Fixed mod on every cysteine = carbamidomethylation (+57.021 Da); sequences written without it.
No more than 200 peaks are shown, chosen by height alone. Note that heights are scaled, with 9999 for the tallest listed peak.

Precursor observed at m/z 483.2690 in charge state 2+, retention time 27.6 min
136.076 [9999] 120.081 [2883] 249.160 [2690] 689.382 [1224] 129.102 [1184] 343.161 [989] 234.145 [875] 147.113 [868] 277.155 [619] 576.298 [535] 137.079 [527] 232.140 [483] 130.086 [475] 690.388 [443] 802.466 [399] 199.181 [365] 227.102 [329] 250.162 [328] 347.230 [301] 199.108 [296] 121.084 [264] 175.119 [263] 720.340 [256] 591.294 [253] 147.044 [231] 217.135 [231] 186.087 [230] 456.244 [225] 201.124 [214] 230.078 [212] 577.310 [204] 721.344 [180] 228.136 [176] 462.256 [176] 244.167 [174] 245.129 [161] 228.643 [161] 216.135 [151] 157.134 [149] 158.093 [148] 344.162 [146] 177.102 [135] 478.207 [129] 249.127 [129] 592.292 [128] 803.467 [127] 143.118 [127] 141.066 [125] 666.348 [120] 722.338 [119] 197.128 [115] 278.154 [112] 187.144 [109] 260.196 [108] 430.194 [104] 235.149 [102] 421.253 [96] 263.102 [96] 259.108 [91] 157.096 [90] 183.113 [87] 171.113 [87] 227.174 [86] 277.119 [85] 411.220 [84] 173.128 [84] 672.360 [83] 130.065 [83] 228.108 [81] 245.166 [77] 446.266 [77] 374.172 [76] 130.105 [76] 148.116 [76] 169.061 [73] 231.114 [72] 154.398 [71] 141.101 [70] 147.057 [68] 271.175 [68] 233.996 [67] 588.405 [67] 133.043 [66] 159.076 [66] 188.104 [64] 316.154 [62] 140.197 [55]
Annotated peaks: 147.113 y1; 234.145 y2; 347.230 y3; 462.256 y4; 576.298 y5; 689.382 y6; 802.466 y7; 277.155 b2; 129.102 y1-H2O; 130.086 y1-NH3; 216.135 y2-H2O; 672.360 y6-NH3; 249.160 a2; 173.128 LS-CO internal; 183.113 LS-H2O internal; 199.181 LL-CO internal; 201.124 LS internal; 227.174 LL internal; 228.136 LN internal; 230.078 ND internal; 343.161 LND internal; 430.194 NDLS internal; 456.244 LLND internal; 136.076 Imm-Y; 130.105 y1-H2O isotope; 137.079 Imm-Y isotope; 148.116 y1 isotope; 235.149 y2 isotope; 250.162 a2 isotope; 344.162 LND internal isotope; 690.388 y6 isotope; 803.467 y7 isotope
Putative peptide: YLLNDLSK (prob. 99%)
Modified residues: none; Precursor mass error: +0.5 ppm; Explained intensity: 70%; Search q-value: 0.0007; Order not fixed by the main ion series: none

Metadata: Proteolytic enzyme: trypsin. Setup: Q Exactive HF, HCD.